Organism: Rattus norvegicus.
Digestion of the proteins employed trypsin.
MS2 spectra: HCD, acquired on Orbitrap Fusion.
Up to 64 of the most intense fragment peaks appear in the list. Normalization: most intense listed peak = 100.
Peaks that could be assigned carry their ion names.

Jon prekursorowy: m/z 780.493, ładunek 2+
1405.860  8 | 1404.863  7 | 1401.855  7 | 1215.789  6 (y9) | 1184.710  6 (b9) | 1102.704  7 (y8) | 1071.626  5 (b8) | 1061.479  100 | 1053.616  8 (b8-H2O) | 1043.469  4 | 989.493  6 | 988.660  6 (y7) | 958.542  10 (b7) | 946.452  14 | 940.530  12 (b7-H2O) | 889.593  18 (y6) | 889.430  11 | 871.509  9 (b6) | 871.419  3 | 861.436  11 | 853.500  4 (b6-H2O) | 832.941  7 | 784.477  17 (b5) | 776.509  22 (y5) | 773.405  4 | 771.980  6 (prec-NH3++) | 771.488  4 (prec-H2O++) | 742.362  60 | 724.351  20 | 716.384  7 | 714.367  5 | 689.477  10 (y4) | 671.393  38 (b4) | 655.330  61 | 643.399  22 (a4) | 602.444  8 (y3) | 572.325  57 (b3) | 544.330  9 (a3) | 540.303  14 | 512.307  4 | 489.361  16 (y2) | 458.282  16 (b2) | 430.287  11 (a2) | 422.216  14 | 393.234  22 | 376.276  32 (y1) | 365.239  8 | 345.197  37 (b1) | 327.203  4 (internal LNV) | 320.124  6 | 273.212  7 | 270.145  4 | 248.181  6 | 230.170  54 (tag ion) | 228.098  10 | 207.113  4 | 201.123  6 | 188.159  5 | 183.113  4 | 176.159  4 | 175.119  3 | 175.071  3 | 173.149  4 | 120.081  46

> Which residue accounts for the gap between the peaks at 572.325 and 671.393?
They sit 99.068 apart, and that matches valine (V) (residue mass 99.068).

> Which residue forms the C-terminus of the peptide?
K = lysine.

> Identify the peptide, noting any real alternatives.
1) [+229.1629]-DLNVISSLLK[+229.1629] (prob. 0.99)